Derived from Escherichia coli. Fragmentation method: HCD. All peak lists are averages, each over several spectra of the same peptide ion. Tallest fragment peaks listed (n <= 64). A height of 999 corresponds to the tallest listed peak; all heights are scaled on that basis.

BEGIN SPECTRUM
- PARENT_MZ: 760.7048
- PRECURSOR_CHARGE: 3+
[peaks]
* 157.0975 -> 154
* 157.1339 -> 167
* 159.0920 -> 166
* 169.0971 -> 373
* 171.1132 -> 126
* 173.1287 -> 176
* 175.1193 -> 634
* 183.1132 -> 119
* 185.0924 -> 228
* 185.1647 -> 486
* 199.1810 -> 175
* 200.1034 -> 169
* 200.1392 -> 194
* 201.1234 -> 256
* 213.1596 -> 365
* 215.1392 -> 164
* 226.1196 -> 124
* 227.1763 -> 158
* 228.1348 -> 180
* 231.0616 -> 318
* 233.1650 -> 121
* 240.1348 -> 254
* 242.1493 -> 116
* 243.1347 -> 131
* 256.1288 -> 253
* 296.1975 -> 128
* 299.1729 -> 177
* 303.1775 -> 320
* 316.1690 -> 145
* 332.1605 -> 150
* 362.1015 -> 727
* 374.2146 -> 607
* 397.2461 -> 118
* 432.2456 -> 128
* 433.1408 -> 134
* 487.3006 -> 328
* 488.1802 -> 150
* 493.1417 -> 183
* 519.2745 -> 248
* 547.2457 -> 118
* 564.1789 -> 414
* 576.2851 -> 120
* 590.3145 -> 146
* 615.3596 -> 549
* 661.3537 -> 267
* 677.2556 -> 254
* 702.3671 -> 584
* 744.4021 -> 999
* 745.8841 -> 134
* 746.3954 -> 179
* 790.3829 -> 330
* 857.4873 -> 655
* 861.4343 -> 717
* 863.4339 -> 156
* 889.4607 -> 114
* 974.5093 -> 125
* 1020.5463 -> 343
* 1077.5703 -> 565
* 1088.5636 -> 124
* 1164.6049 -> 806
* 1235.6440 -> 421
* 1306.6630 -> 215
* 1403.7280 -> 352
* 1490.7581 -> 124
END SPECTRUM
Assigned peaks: 175.1193 -> y1 | 303.1775 -> y2 | 374.2146 -> y3 | 487.3006 -> y4 | 615.3596 -> y5 | 744.4021 -> y6 | 857.4873 -> y7 | 1020.5463 -> y8 | 1077.5703 -> y9 | 1164.6049 -> y10 | 1235.6440 -> y11 | 1403.7280 -> y13 | 702.3671 -> y13^2 | 1490.7581 -> y14 | 745.8841 -> y14^2 | 231.0616 -> b2 | 362.1015 -> b3 | 493.1417 -> b4 | 564.1789 -> b5 | 157.0975 -> int(SP-CO) | 169.0971 -> int(PA) | 173.1287 -> int(LS-CO) | 183.1132 -> int(LS-H2O) | 185.0924 -> int(SP) | 199.1810 -> int(LL-CO) | 200.1034 -> int(AQ) | 201.1234 -> int(LS) | 215.1392 -> int(LE-CO) | 227.1763 -> int(LL) | 240.1348 -> int(PAA) | 242.1493 -> int(QL) | 243.1347 -> int(LE) | 256.1288 -> int(SPA) | 316.1690 -> int(MAL) | 547.2457 -> int(PAASGY) | 746.3954 -> y14^2 13C
Best match: DDMMALLSPAASGYLEQLAQR
Certainty: 99%
Alternative assignments: none found
Mods: none
Formula: C97H158N26O33S2
Explained intensity: 68%
Bonds covered: 17 of 20
Stretches of unproven order: P9-A10